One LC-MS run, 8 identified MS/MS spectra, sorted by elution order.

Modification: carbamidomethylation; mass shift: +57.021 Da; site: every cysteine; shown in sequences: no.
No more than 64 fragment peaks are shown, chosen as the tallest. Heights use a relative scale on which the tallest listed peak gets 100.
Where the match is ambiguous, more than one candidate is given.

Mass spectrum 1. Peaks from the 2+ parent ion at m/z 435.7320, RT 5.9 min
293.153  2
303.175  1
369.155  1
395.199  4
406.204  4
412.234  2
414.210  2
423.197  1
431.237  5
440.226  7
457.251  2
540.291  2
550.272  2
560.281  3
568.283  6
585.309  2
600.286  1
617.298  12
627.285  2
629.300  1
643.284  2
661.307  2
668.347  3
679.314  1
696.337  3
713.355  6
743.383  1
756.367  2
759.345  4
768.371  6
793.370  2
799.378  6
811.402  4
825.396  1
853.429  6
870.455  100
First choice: ERNPAGAR
Chance of being right: 0.90
Elemental formula: C34H59N15O12
Precursor error: +3.1 ppm
Source protein: GntR-family transcriptional regulator (CCNA_01037, A0A0H3C702)
Location: 203-210
Ion assignments: 293.153 y6(2+), 303.175 y3, 550.272 b5-H2O, 568.283 b5, 585.309 y6, 668.347 a7, 679.314 b7-NH3, 696.337 b7

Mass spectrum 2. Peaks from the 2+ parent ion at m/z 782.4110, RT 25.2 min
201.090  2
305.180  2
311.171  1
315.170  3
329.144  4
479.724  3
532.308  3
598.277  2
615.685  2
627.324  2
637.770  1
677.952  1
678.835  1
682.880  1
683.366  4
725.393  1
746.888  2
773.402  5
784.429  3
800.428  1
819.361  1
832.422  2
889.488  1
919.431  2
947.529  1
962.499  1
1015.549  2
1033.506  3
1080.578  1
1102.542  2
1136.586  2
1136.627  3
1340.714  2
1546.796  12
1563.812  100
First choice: AEQVGDRYILNGTK
Chance of being right: 0.90
Elemental formula: C67H110N20O23
Precursor error: +1.4 ppm
Source protein: Isovaleryl-CoA dehydrogenase, mitochondrial (CCNA_02254, A0A0H3C9D3)
Location: 149-162
Ion assignments: 201.090 b2, 305.180 y3, 329.144 b3, 532.308 y5, 746.888 y13(2+), 773.402 precursor-H2O(2+), 919.431 b8, 947.529 y8-NH3, 1136.586 y10, 1563.812 precursor

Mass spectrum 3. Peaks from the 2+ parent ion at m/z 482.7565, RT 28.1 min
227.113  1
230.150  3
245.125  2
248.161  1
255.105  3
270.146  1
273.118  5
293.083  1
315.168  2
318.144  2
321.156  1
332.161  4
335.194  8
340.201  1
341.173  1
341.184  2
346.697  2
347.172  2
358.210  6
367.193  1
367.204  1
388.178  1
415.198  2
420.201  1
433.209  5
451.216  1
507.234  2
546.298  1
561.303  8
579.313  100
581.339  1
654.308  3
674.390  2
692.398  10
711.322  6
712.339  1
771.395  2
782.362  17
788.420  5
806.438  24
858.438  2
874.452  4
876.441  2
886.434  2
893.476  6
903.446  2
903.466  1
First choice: ASNLPFSTK
Chance of being right: 0.99
Elemental formula: C43H69N11O14
Precursor error: -4.2 ppm
Source protein: Endolytic murein transglycosylase (mltG, A0A0H3C7B6)
Location: 208-216
Ion assignments: 230.150 y2-H2O, 245.125 a3, 248.161 y2, 255.105 b3-H2O, 273.118 b3, 315.168 int. SNL, 332.161 int. PFS, 335.194 y3, 346.697 y6(2+), 358.210 int. LPF, 433.209 int. PFST, 561.303 y5-H2O, 579.313 y5, 674.390 y6-H2O, 692.398 y6, 788.420 y7-H2O, 806.438 y7, 876.441 y8-NH3, 893.476 y8
Likely co-fragmented peptide: AIAGFSGGMR [z=2] - 420.201 y4, 507.234 y5, 711.322 y7, 782.362 y8

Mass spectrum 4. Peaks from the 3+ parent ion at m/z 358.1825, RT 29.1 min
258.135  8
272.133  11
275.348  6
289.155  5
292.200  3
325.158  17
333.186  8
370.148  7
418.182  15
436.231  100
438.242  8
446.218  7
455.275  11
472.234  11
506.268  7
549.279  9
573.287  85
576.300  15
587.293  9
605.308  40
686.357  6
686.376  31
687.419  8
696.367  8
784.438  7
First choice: MASPLHFGGR
Chance of being right: 0.90
Elemental formula: C47H73N15O12S
Precursor error: -2.5 ppm
Source protein: Glucose / sorbosone dehydrogenase (CCNA_01575, A0A0H3C7S1)
Location: 178-187
Ion assignments: 272.133 y3-NH3, 436.231 y4, 573.287 y5, 686.376 y6

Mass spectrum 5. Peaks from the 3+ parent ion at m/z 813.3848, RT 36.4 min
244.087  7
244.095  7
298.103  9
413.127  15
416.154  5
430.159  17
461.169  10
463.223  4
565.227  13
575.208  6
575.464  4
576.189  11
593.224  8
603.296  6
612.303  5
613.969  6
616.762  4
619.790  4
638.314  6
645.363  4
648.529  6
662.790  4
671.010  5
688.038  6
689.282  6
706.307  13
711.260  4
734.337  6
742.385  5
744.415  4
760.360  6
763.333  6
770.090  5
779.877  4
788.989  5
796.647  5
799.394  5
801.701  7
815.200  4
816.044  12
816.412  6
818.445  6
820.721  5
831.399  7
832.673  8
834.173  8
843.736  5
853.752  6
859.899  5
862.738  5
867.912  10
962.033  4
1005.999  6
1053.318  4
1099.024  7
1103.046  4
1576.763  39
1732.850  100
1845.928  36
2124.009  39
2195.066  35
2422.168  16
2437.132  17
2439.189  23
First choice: DQADYIGVPEAGPFKPDHYRY
Chance of being right: 0.90
Elemental formula: C112H156N28O34
Precursor error: -0.5 ppm
Source protein: Adenosylhomocysteinase (ahcY, Q9ABH0)
Location: 443-463
Ion assignments: 244.095 b2, 298.103 b3-NH3, 413.127 b4-NH3, 430.159 b4, 463.223 int. ADYI, 565.227 a5, 575.208 b5-H2O, 576.189 b5-NH3, 593.224 b5, 603.296 y9-NH3(2+), 638.314 y4, 689.282 b6-NH3, 706.307 b6, 763.333 b7, 779.877 y13-H2O(2+), 1576.763 y13, 1732.850 y15, 1845.928 y16, 2124.009 y18, 2195.066 y19

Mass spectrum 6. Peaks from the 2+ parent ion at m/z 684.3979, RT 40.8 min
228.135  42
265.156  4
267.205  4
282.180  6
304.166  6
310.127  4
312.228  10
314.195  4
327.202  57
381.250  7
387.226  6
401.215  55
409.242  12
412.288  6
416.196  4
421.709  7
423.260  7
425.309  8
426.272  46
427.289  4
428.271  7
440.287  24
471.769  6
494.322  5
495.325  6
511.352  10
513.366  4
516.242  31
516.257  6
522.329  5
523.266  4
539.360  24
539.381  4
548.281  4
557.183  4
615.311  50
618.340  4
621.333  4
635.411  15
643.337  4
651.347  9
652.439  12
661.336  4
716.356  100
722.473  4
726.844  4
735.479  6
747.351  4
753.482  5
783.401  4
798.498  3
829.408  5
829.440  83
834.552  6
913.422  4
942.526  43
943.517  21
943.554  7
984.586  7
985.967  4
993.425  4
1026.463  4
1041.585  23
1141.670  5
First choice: LNVVLITVDPER
Chance of being right: 0.99
Elemental formula: C61H106N16O19
Precursor error: -0.6 ppm
Source protein: SCO1/SenC family protein (CCNA_03618, A0A0H3CC20)
Location: 92-103
Ion assignments: 228.135 b2, 304.166 y2, 312.228 int. VVL, 327.202 b3, 401.215 y3, 409.242 b4-NH3, 426.272 b4, 427.289 int. VLIT, 471.769 y8(2+), 516.242 y4, 522.329 b5-NH3, 539.360 b5, 615.311 y5, 635.411 b6-NH3, 652.439 b6, 716.356 y6, 735.479 b7-H2O, 753.482 b7, 829.440 y7, 834.552 b8-H2O, 942.526 y8, 1041.585 y9

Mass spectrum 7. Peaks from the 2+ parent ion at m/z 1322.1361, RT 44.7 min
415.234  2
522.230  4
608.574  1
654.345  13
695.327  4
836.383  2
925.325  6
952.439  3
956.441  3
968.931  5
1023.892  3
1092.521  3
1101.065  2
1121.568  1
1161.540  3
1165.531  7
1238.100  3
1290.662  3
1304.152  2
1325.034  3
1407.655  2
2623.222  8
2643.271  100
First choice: VASGEPLPLEQDEITLDGWAM(ox)EAR
Chance of being right: 0.90
Elemental formula: C114H179N29O41S
Precursor error: +1.6 ppm
Source protein: Methylcrotonyl-CoA carboxylase biotin-containing subunit (CCNA_02250, A0A0H3C9X8)
Location: 320-343
Ion assignments: 522.230 y4, 654.345 b7, 695.327 y12-H2O(2+), 836.383 y7, 1121.568 b11, 1165.531 y10, 1407.655 y12, 2643.271 precursor

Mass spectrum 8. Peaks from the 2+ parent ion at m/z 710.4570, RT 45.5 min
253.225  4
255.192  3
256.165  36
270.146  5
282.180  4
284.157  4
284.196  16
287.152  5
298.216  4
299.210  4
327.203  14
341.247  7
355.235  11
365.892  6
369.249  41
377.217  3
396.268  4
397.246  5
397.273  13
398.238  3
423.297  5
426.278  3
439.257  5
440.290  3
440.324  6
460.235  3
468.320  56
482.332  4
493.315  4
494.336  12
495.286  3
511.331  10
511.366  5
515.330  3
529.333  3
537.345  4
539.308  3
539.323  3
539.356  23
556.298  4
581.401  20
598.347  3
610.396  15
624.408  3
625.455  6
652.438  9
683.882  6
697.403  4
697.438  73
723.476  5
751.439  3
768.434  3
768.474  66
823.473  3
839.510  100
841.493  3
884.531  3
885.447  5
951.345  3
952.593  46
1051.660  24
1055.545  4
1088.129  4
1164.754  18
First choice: AAILVIAAPALLQR
Chance of being right: 0.90
Elemental formula: C66H118N18O16
Precursor error: +1.5 ppm
Source protein: Transcription-repair-coupling factor (mfd, A0A0H3C9F5)
Location: 106-119
Ion assignments: 256.165 b3, 282.180 int. PAL, 284.196 int. VIA, 355.235 int. LLQ, 369.249 b4, 440.324 a5, 468.320 b5, 511.331 y4-H2O, 581.401 b6, 652.438 b7, 697.438 y6, 723.476 b8, 751.439 y7-NH3, 768.474 y7, 839.510 y8, 952.593 y9, 1051.660 y10, 1164.754 y11

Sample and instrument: The sample was prepared from Caulobacter vibrioides NA1000. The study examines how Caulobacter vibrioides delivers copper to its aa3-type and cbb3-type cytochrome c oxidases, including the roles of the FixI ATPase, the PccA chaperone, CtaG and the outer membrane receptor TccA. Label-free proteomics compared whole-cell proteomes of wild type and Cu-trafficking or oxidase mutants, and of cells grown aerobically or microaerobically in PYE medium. Proteolysis: trypsin. These spectra were measured on timsTOF Pro.